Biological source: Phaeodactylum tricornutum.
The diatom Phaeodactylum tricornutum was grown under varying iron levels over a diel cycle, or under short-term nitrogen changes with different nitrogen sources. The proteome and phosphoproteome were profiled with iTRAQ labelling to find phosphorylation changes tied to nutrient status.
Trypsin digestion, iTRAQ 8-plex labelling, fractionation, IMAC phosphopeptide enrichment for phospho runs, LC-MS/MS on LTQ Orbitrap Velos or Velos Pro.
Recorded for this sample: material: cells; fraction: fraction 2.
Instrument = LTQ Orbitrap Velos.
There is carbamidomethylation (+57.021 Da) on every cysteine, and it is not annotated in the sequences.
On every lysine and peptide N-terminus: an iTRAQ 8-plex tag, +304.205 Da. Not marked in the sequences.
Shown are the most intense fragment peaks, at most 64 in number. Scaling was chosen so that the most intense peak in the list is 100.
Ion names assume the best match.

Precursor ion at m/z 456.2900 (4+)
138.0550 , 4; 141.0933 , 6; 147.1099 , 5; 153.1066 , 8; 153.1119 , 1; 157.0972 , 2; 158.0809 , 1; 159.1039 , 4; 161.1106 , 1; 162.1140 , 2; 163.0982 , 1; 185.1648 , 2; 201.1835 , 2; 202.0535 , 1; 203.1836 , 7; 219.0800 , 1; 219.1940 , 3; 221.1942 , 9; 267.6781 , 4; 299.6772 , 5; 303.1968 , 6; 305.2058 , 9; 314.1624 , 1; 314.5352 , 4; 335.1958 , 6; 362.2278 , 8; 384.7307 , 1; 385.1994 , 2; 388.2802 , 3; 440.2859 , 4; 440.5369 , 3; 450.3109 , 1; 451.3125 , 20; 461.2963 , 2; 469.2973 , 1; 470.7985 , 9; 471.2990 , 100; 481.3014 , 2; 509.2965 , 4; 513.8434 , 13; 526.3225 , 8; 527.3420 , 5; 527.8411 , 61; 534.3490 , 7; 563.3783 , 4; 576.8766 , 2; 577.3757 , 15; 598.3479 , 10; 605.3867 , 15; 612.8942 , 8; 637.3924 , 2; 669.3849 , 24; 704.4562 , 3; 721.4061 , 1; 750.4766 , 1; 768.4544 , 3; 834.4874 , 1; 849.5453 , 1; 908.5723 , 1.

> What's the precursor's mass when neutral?
It comes to 1821.131 Da, via (m/z − 1.00728) × 4.

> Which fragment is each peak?
int AM[Oxidation] 219.08 | y2-CH4SO^2+ 267.68 | y2^2+ 299.68 | y3-CH4SO^2+ 303.20 | cleaved tag 305.21 | y3^2+ 335.20 | b1 362.23 | y4^2+ 384.73 | precursor-CH4SO^4+ 440.29 | precursor-CH4SO^4+ isotope 440.54 | y1 451.31 | b3^2+ 471.30 | a2 481.30 | b2 509.30 | b4^2+ 527.84 | y2-CH4SO 534.35 | b5^2+ 577.38 | y2 598.35 | y3-CH4SO 605.39 | b6^2+ 612.89 | y3 669.38 | y4-CH4SO 704.46 | y4 768.45

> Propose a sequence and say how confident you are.
GFKLVAM[Oxidation]K
Reliability: 0.99

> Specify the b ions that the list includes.
b1, b2, b3, b4, b5 and b6.

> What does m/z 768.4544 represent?
Peak at m/z 768.4544, assigned y4: the last 4 residues (VAMK), charge 1+.

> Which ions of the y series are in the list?
y1, y2, y3 and y4.

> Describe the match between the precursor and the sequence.
The deviation from the calculated m/z of 456.2901 is -0.3 ppm.